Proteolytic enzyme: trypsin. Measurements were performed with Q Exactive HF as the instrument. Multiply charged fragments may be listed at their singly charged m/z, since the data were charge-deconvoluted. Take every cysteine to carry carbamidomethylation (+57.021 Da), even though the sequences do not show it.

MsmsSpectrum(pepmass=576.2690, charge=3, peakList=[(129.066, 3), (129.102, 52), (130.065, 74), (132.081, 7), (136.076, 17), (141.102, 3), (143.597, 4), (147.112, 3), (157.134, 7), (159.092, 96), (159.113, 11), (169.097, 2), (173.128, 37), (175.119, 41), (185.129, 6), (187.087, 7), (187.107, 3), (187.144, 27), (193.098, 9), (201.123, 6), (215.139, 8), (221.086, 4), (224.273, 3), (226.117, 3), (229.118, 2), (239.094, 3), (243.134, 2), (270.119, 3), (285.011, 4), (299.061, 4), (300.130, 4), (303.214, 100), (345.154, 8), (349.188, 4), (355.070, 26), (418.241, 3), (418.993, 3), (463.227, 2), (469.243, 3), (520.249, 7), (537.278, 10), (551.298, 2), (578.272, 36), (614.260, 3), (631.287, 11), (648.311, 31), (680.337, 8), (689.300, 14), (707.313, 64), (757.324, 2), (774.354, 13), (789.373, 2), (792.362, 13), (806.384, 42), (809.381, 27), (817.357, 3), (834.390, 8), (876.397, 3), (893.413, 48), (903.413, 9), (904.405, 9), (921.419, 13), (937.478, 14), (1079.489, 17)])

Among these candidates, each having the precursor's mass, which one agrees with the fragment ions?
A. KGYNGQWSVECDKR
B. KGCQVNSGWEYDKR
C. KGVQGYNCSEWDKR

The answer is KGYNGQWSVECDKR, option A.

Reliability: high
Fragment ions: 303.214 is y2+, 159.092 is Imm-W, 707.313 is y5+, 893.413 is y7+, 806.384 is y6+, 175.119 is y1+, 578.272 is y4+, 648.311 is b6+, 136.076 is Imm-Y, 1079.489 is y8+, 689.300 is y5-H2O+, 921.419 is b8+, 159.113 is internal SV-CO, 631.287 is b6-NH3+, 904.405 is b8-NH3+, 903.413 is b8-H2O+, 345.154 is y5-H2O++, 834.390 is b7+, 520.249 is b5+, 201.123 is internal VE-CO, 300.130 is internal NGQ, 143.597 is y2-NH3++, 349.188 is b3+, 876.397 is y7-NH3+, 187.107 is internal SV, 418.241 is y3+, 817.357 is b7-NH3+, 229.118 is internal VE, 169.097 is b2-NH3+, 463.227 is b4+